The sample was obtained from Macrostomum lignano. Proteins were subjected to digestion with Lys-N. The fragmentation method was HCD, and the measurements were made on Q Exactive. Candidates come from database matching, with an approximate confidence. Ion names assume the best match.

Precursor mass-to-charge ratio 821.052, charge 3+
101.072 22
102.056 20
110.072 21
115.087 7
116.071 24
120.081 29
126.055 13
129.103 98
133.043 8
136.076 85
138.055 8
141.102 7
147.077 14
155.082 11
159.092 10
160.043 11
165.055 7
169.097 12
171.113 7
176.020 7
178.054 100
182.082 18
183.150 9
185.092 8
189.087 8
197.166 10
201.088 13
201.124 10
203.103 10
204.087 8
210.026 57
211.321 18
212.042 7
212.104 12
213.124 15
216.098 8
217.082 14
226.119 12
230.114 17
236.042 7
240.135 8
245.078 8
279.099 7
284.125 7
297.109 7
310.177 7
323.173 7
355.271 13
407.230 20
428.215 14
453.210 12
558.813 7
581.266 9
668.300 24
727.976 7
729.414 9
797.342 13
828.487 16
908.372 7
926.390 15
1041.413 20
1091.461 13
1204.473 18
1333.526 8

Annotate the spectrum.
y2 +YD (297.109) | y3 +R (453.210) | y4 +Q (581.266) | y5 +S (668.300) | y6 +E (797.342) | y7 +E (926.390) | y8 +D (1041.413) | y9 +Y (1204.473) | y10 +E (1333.526) | b3 +KLI (355.271) | b7 (729.414) | b8 +V (828.487) | y2-H2O (279.099) | y7-H2O (908.372) | immonium Q (101.072) | immonium E (102.056) | immonium Y (136.076)

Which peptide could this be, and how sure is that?
KLISEGTVTQAEYDEESQRYD - high, 99%